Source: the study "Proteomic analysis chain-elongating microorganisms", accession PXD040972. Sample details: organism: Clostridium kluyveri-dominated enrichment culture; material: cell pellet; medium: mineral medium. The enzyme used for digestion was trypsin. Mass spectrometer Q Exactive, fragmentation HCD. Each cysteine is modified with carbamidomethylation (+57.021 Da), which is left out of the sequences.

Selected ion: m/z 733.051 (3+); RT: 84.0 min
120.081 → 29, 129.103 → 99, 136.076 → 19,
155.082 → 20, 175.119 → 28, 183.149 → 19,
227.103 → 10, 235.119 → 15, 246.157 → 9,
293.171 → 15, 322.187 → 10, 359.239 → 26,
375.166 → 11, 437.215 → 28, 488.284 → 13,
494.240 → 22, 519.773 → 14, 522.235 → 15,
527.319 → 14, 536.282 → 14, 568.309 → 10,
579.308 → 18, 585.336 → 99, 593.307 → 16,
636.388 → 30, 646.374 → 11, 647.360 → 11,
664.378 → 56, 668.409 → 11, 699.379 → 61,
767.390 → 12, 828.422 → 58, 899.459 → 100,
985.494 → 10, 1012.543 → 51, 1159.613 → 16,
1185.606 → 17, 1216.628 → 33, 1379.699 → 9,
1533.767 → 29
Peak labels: 175.119 = y1 +R; 246.157 = y2 +A; 359.239 = y3 +L; 488.284 = y4 +E; 585.336 = y5 +P; 293.171 = y5++; 699.379 = y6 +N; 828.422 = y7 +E; 899.459 = y8 +A; 1012.543 = y9 +L; 1159.613 = y10 +F; 1216.628 = y11 +G; 1379.699 = y12 +Y; 1533.767 = y14 +PG; 767.390 = y14++; 985.494 = y18++; 527.319 = b5; 664.378 = b6 +H; 519.773 = b10++; 1185.606 = b11 +F; 593.307 = b11++; 568.309 = y5-NH3; 646.374 = b6-H2O; 636.388 = a6; 155.082 = internal PG; 227.103 = internal PE; 235.119 = internal HP; 322.187 = internal AIH; 375.166 = internal PGYG; 437.215 = internal DAIH; 522.235 = internal PGYGF; 120.081 = imm. F; 136.076 = imm. Y
Best candidate: KVDAIHPGYGFLAENPELAR
Est. probability: 99%
Modifications: none
Matched intensity: 82%
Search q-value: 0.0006
Observed mass: 2196.131 Da
Order taken from the database: K1-V2, D3-I5, P7-G8